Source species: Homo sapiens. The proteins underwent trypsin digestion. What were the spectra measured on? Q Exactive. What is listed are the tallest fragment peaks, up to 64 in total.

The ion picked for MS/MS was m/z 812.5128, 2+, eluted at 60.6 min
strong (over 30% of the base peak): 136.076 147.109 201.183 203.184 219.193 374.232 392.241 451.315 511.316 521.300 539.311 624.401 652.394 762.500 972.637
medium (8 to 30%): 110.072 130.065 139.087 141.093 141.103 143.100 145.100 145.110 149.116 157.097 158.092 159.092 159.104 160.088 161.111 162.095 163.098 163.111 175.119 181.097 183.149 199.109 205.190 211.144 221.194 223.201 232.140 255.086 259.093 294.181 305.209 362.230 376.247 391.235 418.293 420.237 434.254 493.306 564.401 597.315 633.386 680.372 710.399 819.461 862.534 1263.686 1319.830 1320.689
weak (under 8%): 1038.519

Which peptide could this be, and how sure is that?
(itraq8)-SFLPLPTIK(itraq8)
Posterior probability: 99%
Lower-ranked matches: none

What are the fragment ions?
whole tag (305.209); b1 (392.241); y1 (451.315); a2 (511.316); b2-H2O (521.300); b2 (539.311); y2 (564.401); a3 (624.401); b3 (652.394); y4 (762.500); b5 (862.534); y6 (972.637)

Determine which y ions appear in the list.
y1, y2, y4 and y6.

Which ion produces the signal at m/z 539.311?
m/z 539.311 is assigned as b2, that is, the first 2 residues (SF), charge 1+.

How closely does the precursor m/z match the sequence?
The deviation from the calculated m/z of 812.5183 is -6.8 ppm.